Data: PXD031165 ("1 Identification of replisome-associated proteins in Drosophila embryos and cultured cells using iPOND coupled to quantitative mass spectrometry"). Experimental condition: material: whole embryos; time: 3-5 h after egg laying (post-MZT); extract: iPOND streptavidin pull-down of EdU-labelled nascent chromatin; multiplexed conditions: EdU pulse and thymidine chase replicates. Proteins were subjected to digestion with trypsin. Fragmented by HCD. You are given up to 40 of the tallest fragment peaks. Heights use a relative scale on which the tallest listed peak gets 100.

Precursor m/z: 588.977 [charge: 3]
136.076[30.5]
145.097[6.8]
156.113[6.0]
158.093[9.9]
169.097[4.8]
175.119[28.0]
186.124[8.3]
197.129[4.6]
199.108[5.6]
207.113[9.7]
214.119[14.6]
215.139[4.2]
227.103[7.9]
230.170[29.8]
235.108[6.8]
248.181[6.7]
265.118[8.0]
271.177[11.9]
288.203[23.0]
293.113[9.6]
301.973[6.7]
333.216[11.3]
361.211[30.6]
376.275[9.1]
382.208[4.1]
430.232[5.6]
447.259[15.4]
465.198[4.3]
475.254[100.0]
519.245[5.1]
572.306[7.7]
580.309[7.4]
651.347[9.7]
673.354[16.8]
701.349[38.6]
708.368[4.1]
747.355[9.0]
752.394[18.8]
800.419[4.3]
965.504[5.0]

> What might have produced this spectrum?
(tmt)-MNPEVNVTAYELR, very high, 99%

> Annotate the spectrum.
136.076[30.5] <immonium Y>
145.097[6.8] <?>
156.113[6.0] <?>
158.093[9.9] <y1-17>
169.097[4.8] <?>
175.119[28.0] <y1>
186.124[8.3] <int VN-28>
197.129[4.6] <?>
199.108[5.6] <int PE-28>
207.113[9.7] <int AY-28>
214.119[14.6] <int VN>
215.139[4.2] <?>
227.103[7.9] <int PE>
230.170[29.8] <whole tag>
235.108[6.8] <int AY>
248.181[6.7] <?>
265.118[8.0] <int YE-28>
271.177[11.9] <y2-17>
288.203[23.0] <y2>
293.113[9.6] <int YE>
301.973[6.7] <?>
333.216[11.3] <a1>
361.211[30.6] <b1>
376.275[9.1] <?>
382.208[4.1] <?>
430.232[5.6] <?>
447.259[15.4] <a2>
465.198[4.3] <int TAYE>
475.254[100.0] <b2>
519.245[5.1] <?>
572.306[7.7] <b3>
580.309[7.4] <y4>
651.347[9.7] <y5>
673.354[16.8] <a4>
701.349[38.6] <b4>
708.368[4.1] <?>
747.355[9.0] <?>
752.394[18.8] <y6>
800.419[4.3] <b5>
965.504[5.0] <y8>

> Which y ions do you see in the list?
y1, y2, y4, y5, y6 and y8.

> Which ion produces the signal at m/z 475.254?
The peak at m/z 475.254 belongs to b2, i.e. the first 2 residues (MN), charge 1+.